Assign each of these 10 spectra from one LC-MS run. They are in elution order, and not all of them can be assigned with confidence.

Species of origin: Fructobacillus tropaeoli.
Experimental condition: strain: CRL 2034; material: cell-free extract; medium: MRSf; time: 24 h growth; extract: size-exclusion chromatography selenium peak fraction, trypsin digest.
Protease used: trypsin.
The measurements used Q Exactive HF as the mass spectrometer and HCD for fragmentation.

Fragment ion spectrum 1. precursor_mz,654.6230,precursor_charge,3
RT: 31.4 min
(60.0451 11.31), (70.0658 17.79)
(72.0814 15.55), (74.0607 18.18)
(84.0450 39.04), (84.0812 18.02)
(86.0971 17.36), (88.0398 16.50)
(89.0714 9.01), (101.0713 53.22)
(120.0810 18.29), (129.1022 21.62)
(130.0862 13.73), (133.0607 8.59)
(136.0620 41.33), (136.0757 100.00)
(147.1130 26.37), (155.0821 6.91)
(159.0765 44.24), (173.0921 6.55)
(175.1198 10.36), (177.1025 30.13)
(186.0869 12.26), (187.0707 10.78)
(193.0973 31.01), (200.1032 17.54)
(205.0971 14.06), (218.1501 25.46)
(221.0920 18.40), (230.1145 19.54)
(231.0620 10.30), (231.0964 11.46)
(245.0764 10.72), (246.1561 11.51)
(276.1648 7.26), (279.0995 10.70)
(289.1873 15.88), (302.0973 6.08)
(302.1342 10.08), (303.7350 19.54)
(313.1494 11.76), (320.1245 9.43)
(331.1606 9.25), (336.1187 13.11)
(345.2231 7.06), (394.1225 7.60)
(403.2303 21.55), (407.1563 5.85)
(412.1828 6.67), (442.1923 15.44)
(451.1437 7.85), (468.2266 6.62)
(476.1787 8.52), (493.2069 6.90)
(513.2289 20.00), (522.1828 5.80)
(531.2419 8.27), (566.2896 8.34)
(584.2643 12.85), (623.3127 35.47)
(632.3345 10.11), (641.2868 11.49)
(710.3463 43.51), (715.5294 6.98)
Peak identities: 60.0451 = imm S, 74.0607 = y1++, 84.0450 = imm E-H2O, 84.0812 = imm K-NH3, 88.0398 = imm D, 101.0713 = imm Q, 129.1022 = y1-H2O, 130.0862 = y1-NH3, 136.0757 = imm Y, 147.1130 = y1, 155.0821 = int AT-H2O, 159.0765 = b2, 173.0921 = int AT, 186.0869 = int NA, 187.0707 = int DA, 193.0973 = int GY-CO, 200.1032 = int AQ, 218.1501 = y2, 221.0920 = int GY, 230.1145 = b3, 231.0620 = int DD, 231.0964 = int TE, 279.0995 = int YD, 289.1873 = y3, 302.0973 = int DDA, 302.1342 = int ATE, 313.1494 = b4-H2O, 331.1606 = b4, 336.1187 = int GYD, 394.1225 = int YDD, 403.2303 = y4, 407.1563 = int AGYD, 442.1923 = b5-H2O, 451.1437 = int GYDD, 513.2289 = b6-H2O, 531.2419 = b6, 566.2896 = y5, 584.2643 = b7-H2O, 623.3127 = y6, 641.2868 = b8-H2O, 710.3463 = y7
Putative peptide: TGATEAAGYDDAQSGYNAAK at M+1
P(correct): 99%
Modifications: none
Chemical formula: C81H121N23O34
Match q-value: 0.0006
Protein: Gram-positive cocci surface proteins LPxTG domain-containing protein (R53137_KAKDMLNK_01483, A0ABM9N162)
Location: 1723-1742
Protein's organism: Fructobacillus tropaeoli

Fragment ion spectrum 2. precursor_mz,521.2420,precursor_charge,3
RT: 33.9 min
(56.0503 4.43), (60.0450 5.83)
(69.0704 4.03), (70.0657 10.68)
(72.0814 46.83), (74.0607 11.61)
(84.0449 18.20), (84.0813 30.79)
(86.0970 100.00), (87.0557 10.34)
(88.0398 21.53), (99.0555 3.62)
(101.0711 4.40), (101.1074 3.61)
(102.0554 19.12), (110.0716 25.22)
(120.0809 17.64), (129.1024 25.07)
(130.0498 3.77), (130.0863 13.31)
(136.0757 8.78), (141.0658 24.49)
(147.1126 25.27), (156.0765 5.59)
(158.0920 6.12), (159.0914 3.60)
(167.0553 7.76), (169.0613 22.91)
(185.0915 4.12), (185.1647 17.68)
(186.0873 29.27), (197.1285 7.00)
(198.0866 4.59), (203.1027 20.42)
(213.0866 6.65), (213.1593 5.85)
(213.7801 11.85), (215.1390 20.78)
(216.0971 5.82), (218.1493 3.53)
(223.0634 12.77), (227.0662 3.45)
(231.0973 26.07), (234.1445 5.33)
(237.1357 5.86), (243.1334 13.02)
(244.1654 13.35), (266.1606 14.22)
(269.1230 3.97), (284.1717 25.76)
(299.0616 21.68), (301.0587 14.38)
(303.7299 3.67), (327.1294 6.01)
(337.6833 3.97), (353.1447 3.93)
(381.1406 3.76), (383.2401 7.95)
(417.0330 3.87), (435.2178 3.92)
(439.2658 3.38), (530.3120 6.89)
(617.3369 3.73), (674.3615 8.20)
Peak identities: 60.0450 = imm S, 72.0814 = imm V, 74.0607 = y1++, 84.0449 = imm E-H2O, 84.0813 = imm K-NH3, 86.0970 = imm L/I, 87.0557 = imm N, 88.0398 = imm D, 101.1074 = imm K, 102.0554 = imm E, 110.0716 = imm H, 120.0809 = imm F, 129.1024 = y1-H2O, 130.0863 = y1-NH3, 147.1126 = y1, 158.0920 = a2, 169.0613 = b2-NH3, 186.0873 = b2, 198.0866 = int NT-H2O, 203.1027 = int TE-CO, 213.0866 = int TE-H2O, 215.1390 = int EL-CO, 216.0971 = int NT, 231.0973 = int TE, 237.1357 = int VH, 243.1334 = int EL, 266.1606 = y2-H2O, 269.1230 = b3-H2O, 284.1717 = y2, 337.6833 = y6++, 383.2401 = y3, 530.3120 = y4, 617.3369 = y5, 674.3615 = y6
Putative peptide: ANTELEDDGSFVHK
P(correct): 99%
Modifications: none
Chemical formula: C66H100N18O26
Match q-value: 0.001
Protein: DNA-directed RNA polymerase subunit beta (rpoB, A0A3F3HHE0)
Location: 583-596
Protein's organism: Fructobacillus tropaeoli
Cleavage: one end was not made by the enzyme

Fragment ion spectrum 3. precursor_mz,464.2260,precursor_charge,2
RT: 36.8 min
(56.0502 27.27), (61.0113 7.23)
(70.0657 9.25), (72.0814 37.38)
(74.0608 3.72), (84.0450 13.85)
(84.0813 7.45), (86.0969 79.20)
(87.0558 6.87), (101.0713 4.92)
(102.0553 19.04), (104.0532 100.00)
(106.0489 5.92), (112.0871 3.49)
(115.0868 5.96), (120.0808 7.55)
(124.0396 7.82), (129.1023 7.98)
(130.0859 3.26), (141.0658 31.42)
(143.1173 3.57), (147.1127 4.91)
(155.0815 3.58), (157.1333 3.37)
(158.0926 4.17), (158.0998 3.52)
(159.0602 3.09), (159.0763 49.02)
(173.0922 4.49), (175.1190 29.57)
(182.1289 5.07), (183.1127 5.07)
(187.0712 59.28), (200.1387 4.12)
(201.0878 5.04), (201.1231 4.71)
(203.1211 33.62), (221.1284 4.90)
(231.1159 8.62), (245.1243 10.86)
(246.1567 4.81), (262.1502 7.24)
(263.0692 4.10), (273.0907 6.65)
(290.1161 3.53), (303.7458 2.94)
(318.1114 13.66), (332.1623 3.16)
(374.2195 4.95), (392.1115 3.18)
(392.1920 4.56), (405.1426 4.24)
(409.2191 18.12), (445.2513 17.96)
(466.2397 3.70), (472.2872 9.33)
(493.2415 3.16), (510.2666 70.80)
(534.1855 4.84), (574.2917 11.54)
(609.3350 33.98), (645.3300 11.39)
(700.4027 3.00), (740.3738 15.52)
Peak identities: 72.0814 = imm V, 74.0608 = imm T, 84.0450 = imm E-H2O, 102.0553 = imm E, 104.0532 = imm M, 112.0871 = imm R-NH3, 120.0808 = imm F, 158.0926 = y1-NH3, 159.0763 = a2, 175.1190 = y1, 183.1127 = int VT-H2O, 187.0712 = b2, 201.1231 = int VT, 203.1211 = int MV-CO, 231.1159 = int MV, 245.1243 = y2-NH3, 262.1502 = y2, 290.1161 = a3, 318.1114 = b3, 332.1623 = int MVT, 392.1920 = y3-NH3, 409.2191 = y3, 493.2415 = y4-NH3, 510.2666 = y4, 609.3350 = y5, 740.3738 = y6
Putative peptide: GEMVTFSR at M+1
P(correct): 99%
Modifications: none
Chemical formula: C39H63N11O13S
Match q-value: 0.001
Protein: Aspartokinase (FTRO_0021060, A0A3F3HD24)
Location: 189-196
Protein's organism: Fructobacillus tropaeoli

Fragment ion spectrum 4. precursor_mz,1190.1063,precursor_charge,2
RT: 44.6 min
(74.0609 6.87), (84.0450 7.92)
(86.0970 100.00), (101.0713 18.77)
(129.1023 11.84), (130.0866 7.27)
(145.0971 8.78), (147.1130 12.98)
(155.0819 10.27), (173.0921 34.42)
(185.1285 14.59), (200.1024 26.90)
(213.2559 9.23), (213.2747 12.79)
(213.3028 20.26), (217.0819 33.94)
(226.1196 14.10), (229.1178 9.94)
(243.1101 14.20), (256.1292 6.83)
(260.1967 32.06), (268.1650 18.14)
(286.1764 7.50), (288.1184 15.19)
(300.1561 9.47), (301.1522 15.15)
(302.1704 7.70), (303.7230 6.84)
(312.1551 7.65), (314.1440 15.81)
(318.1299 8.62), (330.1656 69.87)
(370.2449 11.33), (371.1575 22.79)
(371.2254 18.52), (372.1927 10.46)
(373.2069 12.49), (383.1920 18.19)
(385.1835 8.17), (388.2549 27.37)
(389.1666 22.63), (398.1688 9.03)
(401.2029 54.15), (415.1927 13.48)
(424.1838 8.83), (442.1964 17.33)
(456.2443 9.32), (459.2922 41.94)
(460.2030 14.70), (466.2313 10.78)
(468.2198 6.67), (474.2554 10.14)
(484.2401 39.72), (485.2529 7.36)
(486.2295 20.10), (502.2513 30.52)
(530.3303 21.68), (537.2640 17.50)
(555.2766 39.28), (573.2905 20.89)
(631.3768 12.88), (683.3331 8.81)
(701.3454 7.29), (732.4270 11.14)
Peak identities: 74.0609 = a1, 84.0450 = imm Q-NH3, 86.0970 = imm L/I, 101.0713 = imm Q, 129.1023 = y1-H2O, 130.0866 = y1-NH3, 145.0971 = int AT-CO, 147.1130 = y1, 155.0819 = int AT-H2O, 173.0921 = int AT, 185.1285 = int IA, 200.1024 = int AQ, 217.0819 = b2, 229.1178 = int DI, 243.1101 = int QN, 260.1967 = y2, 268.1650 = int IAT-H2O, 286.1764 = int IAT, 300.1561 = int DIA, 301.1522 = int TAQ, 302.1704 = a3, 312.1551 = b3-H2O, 314.1440 = int AQN, 318.1299 = int TTD, 330.1656 = b3, 370.2449 = y3-H2O, 371.2254 = y3-NH3, 373.2069 = a4, 383.1920 = b4-H2O, 385.1835 = int AQNA, 388.2549 = y3, 389.1666 = int DTTA, 401.2029 = b4, 415.1927 = int TAQN, 459.2922 = y4, 474.2554 = a5, 484.2401 = b5-H2O, 502.2513 = b5, 530.3303 = y5, 555.2766 = b6-H2O, 573.2905 = b6, 631.3768 = y6, 683.3331 = b7-H2O, 701.3454 = b7, 732.4270 = y7
Putative peptide: TDIATAQNAGTATLTTDTTAAQLK at M+1
P(correct): 98%
Modifications: none
Chemical formula: C98H168N28O40
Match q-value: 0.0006
Protein: Exopolysaccharide export protein/domain GumC/Wzc1 (GumC) (R53137_KAKDMLNK_00104, A0ABN9YNG7)
Location: 3352-3375
Protein's organism: Fructobacillus tropaeoli

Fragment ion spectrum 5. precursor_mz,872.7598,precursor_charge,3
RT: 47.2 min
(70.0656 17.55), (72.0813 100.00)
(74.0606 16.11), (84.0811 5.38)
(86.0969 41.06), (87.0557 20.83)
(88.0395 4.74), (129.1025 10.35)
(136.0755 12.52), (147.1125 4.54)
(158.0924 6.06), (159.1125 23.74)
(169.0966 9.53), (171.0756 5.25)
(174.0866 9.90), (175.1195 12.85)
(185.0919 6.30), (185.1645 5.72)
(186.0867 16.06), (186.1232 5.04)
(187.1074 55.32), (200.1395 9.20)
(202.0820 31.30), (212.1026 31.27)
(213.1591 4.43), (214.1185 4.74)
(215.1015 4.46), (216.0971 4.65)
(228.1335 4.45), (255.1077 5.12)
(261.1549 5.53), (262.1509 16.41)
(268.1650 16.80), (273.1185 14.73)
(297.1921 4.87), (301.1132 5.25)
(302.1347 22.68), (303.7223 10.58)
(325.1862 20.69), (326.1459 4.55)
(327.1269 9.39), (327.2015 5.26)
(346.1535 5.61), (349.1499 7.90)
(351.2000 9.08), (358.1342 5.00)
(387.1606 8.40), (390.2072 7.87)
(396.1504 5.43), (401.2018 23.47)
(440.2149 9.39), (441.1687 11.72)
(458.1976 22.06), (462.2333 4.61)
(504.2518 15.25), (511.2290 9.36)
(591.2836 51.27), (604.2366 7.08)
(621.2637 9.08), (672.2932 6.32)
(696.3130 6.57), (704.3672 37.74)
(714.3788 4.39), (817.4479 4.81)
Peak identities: 72.0813 = imm V, 74.0606 = imm T, 86.0969 = imm L/I, 87.0557 = a1, 88.0395 = imm D, 136.0755 = imm Y, 158.0924 = y1-NH3, 174.0866 = a2, 175.1195 = y1, 185.1645 = int LV-CO, 186.0867 = int AN, 186.1232 = int VN-CO, 200.1395 = int NI-CO, 202.0820 = b2, 213.1591 = int LV, 214.1185 = int VN, 216.0971 = int TN, 228.1335 = int NI, 255.1077 = b3-H2O, 262.1509 = y2, 273.1185 = b3, 327.2015 = int LVN, 349.1499 = int NAY, 387.1606 = b4, 390.2072 = y3, 441.1687 = b5-NH3, 458.1976 = b5, 462.2333 = int NAYL, 504.2518 = y4, 591.2836 = y5, 604.2366 = b6-NH3, 621.2637 = b6, 704.3672 = y6, 817.4479 = y7
Putative peptide: NSANAYLVNSDGSTTSTNILSNQSR at M+2
P(correct): 80%

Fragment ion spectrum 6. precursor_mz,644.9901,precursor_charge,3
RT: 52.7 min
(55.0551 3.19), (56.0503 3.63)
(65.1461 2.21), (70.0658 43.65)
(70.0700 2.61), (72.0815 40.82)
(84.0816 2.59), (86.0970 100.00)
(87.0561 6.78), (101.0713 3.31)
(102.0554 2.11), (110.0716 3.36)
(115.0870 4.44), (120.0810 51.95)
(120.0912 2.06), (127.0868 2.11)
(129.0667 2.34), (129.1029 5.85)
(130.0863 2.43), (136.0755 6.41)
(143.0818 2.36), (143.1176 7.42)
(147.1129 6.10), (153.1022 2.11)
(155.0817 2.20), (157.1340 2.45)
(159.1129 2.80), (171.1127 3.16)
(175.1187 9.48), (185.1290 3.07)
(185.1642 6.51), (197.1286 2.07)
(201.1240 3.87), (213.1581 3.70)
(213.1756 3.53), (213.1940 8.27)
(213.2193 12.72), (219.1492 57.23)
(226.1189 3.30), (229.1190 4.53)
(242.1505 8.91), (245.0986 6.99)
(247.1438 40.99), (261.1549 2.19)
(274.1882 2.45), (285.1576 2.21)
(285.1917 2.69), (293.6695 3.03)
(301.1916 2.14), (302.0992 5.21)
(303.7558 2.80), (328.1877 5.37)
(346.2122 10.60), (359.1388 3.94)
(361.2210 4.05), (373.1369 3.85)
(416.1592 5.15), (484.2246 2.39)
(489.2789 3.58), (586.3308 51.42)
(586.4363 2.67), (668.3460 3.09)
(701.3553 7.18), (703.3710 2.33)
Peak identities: 70.0658 = imm P, 72.0815 = imm V, 86.0970 = imm L/I, 87.0561 = imm N, 101.0713 = imm Q, 102.0554 = imm E, 120.0810 = imm F, 143.1176 = int GL-CO, 171.1127 = int GL, 175.1187 = y1, 185.1642 = int VL-CO, 201.1240 = int LD-CO, 213.1581 = int VL, 219.1492 = a2, 226.1189 = int PQ, 229.1190 = int LD, 247.1438 = b2, 274.1882 = y2, 285.1576 = y5-NH3++, 293.6695 = y5++, 328.1877 = int VLD, 346.2122 = b3, 359.1388 = int PM(ox)N, 361.2210 = y3, 416.1592 = int PM(ox)NG, 489.2789 = y4, 586.3308 = y5, 701.3553 = y6, 703.3710 = b6
Putative peptide: FVVLDEPM(ox)NGLDPQSVR at M+1
P(correct): 98%
Modifications: oxidation on M8
Chemical formula: C84H134N22O28S
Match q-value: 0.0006
Protein: ABC transporter ATP-binding protein (FTRO_0070210, A0A3F3HC81)
Location: 152-168
Protein's organism: Fructobacillus tropaeoli

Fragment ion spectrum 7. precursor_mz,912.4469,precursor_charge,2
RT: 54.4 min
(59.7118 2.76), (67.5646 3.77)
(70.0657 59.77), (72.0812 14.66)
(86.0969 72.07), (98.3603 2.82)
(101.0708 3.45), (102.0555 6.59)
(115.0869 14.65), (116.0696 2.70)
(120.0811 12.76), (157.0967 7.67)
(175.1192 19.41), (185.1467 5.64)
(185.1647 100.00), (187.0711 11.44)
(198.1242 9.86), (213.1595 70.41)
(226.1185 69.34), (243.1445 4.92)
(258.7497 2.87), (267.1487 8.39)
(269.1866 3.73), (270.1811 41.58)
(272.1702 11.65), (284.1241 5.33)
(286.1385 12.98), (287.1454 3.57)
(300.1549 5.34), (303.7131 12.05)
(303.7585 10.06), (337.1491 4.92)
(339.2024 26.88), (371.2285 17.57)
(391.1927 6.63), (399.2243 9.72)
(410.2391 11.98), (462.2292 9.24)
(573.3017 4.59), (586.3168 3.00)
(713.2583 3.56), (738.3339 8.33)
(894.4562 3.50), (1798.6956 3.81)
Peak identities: 70.0657 = imm P, 72.0812 = imm V, 86.0969 = imm L/I, 101.0708 = imm Q, 102.0555 = imm E, 120.0811 = imm F, 157.0967 = int VG, 175.1192 = y1, 185.1647 = a2, 187.0711 = int GE, 198.1242 = int PQ-CO, 213.1595 = b2, 226.1185 = int PQ, 270.1811 = b3, 284.1241 = int GEP, 286.1385 = int VGE, 339.2024 = int PQL, 371.2285 = a4, 391.1927 = y3, 399.2243 = b4, 410.2391 = int PQLA, 462.2292 = y4, 573.3017 = int PQLAY, 738.3339 = y6
Putative peptide: IVGEPQLAYDFEATDR
P(correct): 60%

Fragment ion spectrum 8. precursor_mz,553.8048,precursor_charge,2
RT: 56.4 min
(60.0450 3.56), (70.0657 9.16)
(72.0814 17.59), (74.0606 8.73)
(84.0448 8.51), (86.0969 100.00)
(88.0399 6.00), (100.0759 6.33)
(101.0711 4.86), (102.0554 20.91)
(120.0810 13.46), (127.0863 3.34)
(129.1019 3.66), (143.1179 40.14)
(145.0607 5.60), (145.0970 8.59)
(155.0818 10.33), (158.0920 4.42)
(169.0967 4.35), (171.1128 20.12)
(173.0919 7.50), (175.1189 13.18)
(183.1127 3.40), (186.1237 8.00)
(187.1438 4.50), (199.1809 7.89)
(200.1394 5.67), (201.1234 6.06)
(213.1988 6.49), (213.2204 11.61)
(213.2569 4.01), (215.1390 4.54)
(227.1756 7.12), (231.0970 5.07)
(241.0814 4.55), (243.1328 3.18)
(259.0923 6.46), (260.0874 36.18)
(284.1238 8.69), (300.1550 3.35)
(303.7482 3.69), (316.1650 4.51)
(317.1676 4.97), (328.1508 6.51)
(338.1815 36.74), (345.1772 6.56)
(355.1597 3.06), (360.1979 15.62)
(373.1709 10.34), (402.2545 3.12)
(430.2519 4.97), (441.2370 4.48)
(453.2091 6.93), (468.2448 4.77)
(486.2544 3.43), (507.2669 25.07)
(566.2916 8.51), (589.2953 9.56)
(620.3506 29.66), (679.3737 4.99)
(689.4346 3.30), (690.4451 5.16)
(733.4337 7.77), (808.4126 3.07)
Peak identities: 60.0450 = a1, 86.0969 = imm L/I, 88.0399 = imm D, 120.0810 = imm F, 145.0607 = b2, 158.0920 = y1-NH3, 175.1189 = y1, 199.1809 = int LL-CO, 227.1756 = int LL, 260.0874 = b3, 345.1772 = a4, 355.1597 = b4-H2O, 360.1979 = y4, 373.1709 = b4, 468.2448 = b5-H2O, 486.2544 = b5, 507.2669 = y5, 620.3506 = y6, 733.4337 = y7
Putative peptide: SGDLLLFGAGR at M+1
P(correct): 99%
Modifications: none
Chemical formula: C49H80N14O15
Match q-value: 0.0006
Protein: Aspartate--tRNA(Asp/Asn) ligase (aspS, A0ABM9MLX5)
Location: 388-398
Protein's organism: Fructobacillus tropaeoli

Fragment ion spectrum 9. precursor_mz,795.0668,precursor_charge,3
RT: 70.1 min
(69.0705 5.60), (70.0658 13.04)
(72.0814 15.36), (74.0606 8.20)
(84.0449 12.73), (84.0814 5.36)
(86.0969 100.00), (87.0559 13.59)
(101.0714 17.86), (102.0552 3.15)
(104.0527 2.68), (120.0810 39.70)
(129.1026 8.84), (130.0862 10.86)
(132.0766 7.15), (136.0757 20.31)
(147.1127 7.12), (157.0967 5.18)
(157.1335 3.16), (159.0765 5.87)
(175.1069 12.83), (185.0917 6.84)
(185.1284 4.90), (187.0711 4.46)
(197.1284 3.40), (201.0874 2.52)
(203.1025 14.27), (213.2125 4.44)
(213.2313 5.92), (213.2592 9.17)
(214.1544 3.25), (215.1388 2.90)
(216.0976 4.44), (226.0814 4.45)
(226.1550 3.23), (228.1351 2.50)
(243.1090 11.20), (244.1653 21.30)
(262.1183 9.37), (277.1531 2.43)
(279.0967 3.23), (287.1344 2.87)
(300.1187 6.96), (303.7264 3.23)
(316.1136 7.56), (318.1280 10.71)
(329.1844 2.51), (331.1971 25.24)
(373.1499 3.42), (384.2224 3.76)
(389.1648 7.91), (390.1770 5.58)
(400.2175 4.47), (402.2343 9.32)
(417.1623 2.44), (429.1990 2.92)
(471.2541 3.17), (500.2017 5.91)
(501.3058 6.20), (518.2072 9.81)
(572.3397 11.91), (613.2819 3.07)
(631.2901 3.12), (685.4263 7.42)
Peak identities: 70.0658 = imm P, 72.0814 = imm V, 74.0606 = y1++, 84.0449 = imm E-H2O, 84.0814 = imm K-NH3, 86.0969 = imm L/I, 87.0559 = imm N, 101.0714 = imm Q, 102.0552 = imm E, 120.0810 = imm F, 129.1026 = y1-H2O, 130.0862 = y1-NH3, 136.0757 = imm Y, 147.1127 = y1, 157.0967 = y3-H2O++, 157.1335 = int IA-CO, 159.0765 = int AS, 175.1069 = a2, 185.0917 = b2-H2O, 185.1284 = int IA, 187.0711 = int DA, 201.0874 = int AE, 203.1025 = b2, 216.0976 = int SQ, 226.1550 = y2-H2O, 243.1090 = int NQ, 244.1653 = y2, 262.1183 = int FN, 279.0967 = int DY, 287.1344 = int ASQ, 300.1187 = b3-H2O, 316.1136 = int DAE, 318.1280 = b3, 329.1844 = int SQL, 331.1971 = y3, 384.2224 = y4-H2O, 389.1648 = b4, 390.1770 = int FNQ, 400.2175 = int QIAS, 402.2343 = y4, 417.1623 = int TDAE, 429.1990 = int DAEI, 500.2017 = b5-H2O, 501.3058 = y5, 518.2072 = b5, 572.3397 = y6, 613.2819 = b6-H2O, 631.2901 = b6, 685.4263 = y7
Putative peptide: TTDAEIDYFNQIASQLAVASPK at M+1
P(correct): 98%
Modifications: none
Chemical formula: C105H164N26O37
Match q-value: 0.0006
Protein: Rqc2 homolog RqcH (rqcH, A0ABN9YR85)
Location: 391-412
Protein's organism: Fructobacillus tropaeoli

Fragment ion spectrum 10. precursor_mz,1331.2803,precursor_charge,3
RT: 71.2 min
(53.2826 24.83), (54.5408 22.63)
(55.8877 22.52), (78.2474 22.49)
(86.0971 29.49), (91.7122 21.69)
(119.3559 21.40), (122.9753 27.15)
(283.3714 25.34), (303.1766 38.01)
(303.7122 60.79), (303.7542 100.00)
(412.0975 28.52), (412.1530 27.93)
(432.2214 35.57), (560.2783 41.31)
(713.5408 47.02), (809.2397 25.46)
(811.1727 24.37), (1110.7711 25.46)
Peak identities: 86.0971 = imm L/I, 303.1766 = y2, 432.2214 = y3, 560.2783 = y4
Putative peptide: LSDTYGFPVELTEEQAEDAGLSVDMAGYQEALQEQR at M+2
P(correct): 55%